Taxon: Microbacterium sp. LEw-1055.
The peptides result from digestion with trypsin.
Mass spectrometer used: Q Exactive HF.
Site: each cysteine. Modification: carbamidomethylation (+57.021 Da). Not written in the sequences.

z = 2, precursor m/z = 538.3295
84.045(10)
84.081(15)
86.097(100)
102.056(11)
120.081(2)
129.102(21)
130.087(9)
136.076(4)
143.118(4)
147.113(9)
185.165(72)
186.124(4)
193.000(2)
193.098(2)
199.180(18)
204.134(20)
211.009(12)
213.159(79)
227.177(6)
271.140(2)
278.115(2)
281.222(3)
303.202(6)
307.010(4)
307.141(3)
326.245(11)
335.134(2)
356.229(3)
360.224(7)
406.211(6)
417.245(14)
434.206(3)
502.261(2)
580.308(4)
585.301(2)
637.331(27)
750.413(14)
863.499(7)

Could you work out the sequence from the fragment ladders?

With a charge of 2+, the precursor at m/z 538.3295 amounts to 1074.644 Da as a neutral molecule.

Start at 19.018 (water plus a proton) and follow the y series from the C-terminus:
y1 147.113: +128.095 = K
y2 204.134: +57.021 = G
y3 303.202: +99.068 = V
y4 360.224: +57.022 = G
y5 417.245: +57.021 = G
y6 580.308: +163.063 = Y
y7 637.331: +57.023 = G
y8 750.413: +113.082 = L/I
y9 863.499: +113.086 = L/I
Subtracting the last y ion from MH+: 212.15 = possibly L/I + V

The b ladder begins at 1.007 (a proton) and is read from the N-terminus:
b2 213.159: +212.152 = possibly L/I + V
b3 326.245: +113.086 = L/I

What the steps support is [212.152 Da]LLGYGGVGK; they leave the rest open. L stands for leucine or isoleucine, which have the same mass.

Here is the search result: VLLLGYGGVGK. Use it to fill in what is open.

VL weighs 212.152, for the gap of 212.152.
Total: 1074.644 Da calculated, 1074.644 Da from the precursor.

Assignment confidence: 99%
Ion assignments: 84.081 (imm K-NH3); 86.097 (imm L/I); 129.102 (y1-H2O); 130.087 (y1-NH3); 136.076 (imm Y); 147.113 (y1); 185.165 (a2); 186.124 (y2-H2O); 199.180 (LL-CO internal); 204.134 (y2); 213.159 (b2); 227.177 (LL internal); 271.140 (GGVG internal); 278.115 (GYG internal); 303.202 (y3); 326.245 (b3); 335.134 (GYGG internal); 360.224 (y4); 417.245 (y5); 580.308 (y6); 637.331 (y7); 750.413 (y8); 863.499 (y9)